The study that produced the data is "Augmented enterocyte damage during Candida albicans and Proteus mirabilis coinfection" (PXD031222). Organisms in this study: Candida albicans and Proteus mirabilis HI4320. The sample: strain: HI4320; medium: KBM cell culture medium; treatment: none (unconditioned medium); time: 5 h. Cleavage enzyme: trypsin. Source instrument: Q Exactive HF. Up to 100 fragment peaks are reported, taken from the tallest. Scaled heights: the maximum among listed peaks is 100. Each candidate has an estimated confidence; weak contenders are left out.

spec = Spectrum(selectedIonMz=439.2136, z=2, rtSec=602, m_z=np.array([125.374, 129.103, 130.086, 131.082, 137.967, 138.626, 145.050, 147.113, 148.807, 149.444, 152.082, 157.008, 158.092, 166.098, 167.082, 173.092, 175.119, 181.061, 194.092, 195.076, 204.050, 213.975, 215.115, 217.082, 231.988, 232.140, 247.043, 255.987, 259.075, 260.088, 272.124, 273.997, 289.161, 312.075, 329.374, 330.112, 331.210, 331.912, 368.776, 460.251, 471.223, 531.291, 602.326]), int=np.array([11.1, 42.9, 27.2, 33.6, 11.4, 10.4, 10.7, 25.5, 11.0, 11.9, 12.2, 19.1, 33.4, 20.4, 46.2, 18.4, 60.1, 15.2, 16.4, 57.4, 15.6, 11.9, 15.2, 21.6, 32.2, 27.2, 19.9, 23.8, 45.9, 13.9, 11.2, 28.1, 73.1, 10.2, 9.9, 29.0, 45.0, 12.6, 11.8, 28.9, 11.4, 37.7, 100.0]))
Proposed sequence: QM[Oxidation]AAEVGR, very strong, 99%
PTMs: oxidation on M2
Formula: C34H60N12O13S
Mass error: +0.3 ppm
Share of listed intensity explained: 38%
Backbone bonds with an ion: 6 of 7
Species: Proteus mirabilis
Precursor neutral mass: 876.413 Da
Residues the ladder does not order: Q1-M2
Explained peaks:
158.092 y1-NH3
175.119 y1
215.115 y2-NH3
232.140 y2
259.075 b2-NH3
272.124 int(AAE)
330.112 b3-NH3
331.210 y3
460.251 y4
531.291 y5
602.326 y6